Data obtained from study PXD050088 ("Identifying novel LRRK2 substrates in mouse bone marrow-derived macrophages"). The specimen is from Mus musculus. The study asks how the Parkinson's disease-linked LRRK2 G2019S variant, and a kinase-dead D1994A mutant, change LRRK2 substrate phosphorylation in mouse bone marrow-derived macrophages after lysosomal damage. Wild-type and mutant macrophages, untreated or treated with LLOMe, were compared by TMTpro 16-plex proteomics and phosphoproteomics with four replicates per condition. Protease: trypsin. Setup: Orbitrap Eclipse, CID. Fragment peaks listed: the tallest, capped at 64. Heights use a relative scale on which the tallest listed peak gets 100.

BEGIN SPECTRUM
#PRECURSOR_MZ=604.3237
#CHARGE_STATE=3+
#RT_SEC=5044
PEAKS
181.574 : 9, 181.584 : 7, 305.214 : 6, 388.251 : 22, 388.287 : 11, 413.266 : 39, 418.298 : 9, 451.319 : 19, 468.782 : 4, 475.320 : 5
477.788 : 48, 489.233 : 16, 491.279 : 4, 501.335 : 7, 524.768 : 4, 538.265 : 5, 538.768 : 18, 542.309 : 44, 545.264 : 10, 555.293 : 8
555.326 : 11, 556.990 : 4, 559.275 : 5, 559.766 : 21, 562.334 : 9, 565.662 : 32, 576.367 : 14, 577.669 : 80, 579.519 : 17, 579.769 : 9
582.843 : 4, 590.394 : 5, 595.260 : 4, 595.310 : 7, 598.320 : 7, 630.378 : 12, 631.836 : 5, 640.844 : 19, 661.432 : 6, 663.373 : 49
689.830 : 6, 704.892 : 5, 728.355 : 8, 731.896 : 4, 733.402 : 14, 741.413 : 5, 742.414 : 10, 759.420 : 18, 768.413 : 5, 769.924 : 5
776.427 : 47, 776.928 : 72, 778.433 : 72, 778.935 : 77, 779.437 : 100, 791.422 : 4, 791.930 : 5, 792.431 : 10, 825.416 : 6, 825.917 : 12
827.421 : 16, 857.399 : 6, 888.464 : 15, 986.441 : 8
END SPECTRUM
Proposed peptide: (tmtpro)-T(ph)LEEEFARK(tmtpro)
Match probability: 0.99
Next best: nothing close
Modified residues: a TMTpro tag on the N-terminus, phosphorylation on T1 and a TMTpro tag on K9
Molecular formula: C65[13C]14H130N15[15N]4O26P
Calculated mass: 1809.9523 Da
Explained intensity: 27%
Backbone bonds with an ion: 5 of 8
Precursor neutral mass: 1809.949 Da
Identified fragments: 305.21 = tag ion, 413.27 = y4++, 451.32 = y1, 468.78 = y5-H2O++, 477.79 = y5++, 501.34 = b2-H3PO4, 542.31 = y6++, 590.39 = y2-NH3, 598.32 = precursor-H2O+++, 630.38 = b3-H3PO4, 631.84 = b8-H3PO4++, 661.43 = y3-NH3, 663.37 = y8++, 728.36 = b3, 759.42 = b4-H3PO4, 857.40 = b4, 888.46 = b5-H3PO4, 986.44 = b5